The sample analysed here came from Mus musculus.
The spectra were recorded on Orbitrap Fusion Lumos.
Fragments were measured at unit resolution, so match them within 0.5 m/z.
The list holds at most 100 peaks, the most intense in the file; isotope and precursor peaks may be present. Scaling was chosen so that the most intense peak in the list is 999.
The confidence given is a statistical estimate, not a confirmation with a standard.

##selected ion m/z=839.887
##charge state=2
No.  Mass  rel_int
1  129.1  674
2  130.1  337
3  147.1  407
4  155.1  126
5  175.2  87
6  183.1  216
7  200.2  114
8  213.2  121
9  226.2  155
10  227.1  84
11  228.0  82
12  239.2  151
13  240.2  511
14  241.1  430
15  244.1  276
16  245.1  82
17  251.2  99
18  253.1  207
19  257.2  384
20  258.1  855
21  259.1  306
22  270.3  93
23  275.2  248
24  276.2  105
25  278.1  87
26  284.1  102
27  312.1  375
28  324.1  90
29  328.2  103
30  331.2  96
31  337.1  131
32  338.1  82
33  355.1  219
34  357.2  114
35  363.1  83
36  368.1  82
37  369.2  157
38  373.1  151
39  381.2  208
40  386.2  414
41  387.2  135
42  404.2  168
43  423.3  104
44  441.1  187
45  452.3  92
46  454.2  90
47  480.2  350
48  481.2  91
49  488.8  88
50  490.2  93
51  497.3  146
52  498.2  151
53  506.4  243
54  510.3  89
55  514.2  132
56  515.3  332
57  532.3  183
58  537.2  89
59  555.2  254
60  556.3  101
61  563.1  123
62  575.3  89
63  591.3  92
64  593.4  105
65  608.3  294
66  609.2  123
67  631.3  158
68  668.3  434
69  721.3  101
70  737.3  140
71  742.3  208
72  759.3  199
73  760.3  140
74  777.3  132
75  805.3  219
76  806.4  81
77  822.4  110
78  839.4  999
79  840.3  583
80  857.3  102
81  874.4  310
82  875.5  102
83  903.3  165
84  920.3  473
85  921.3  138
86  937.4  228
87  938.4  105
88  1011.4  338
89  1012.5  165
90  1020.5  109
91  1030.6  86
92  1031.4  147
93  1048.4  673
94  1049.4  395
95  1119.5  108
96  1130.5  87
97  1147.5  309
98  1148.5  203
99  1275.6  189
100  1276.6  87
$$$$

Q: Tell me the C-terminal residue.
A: Lysine, written K.

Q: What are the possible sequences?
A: {"[Ammonia-loss]-QAEENLHDQVQEQK": "secure"}

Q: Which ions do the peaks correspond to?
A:
y1-H2O 129.1
b9 1048.4
b8 920.3
b6 668.3
y3-H2O 386.2
y1 147.1
b9 isotope 1049.4
y2-H2O 257.2
b3 312.1
y8 1011.4
y7 874.4
b10 1147.5
b5 555.2
y2 275.2
y8++ 506.4
b7 805.3
b2 183.1
y6-NH3 742.3
b10 isotope 1148.5
y6 759.3
b11 1275.6
b4 441.1
y4 532.3
y3 404.2
y8 isotope 1012.5
b8-NH3 903.3
y5 631.3
b9-NH3 1031.4
b8 isotope 921.3
y3-H2O isotope 387.2
y4-H2O 514.2
a2 155.1
y7 isotope 875.5
a3 284.1
b5 isotope 556.3
b5-H2O 537.2
b11 isotope 1276.6
b7 isotope 806.4

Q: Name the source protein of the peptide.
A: Early endosome antigen 1 (Eea1, Q8BL66), residues 593 to 606.

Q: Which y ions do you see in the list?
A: y1, y2, y3, y4, y5, y6, y7 and y8.

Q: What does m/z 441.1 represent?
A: Identity of m/z 441.1: b4 - the first 4 residues (QAEE), charge 1+.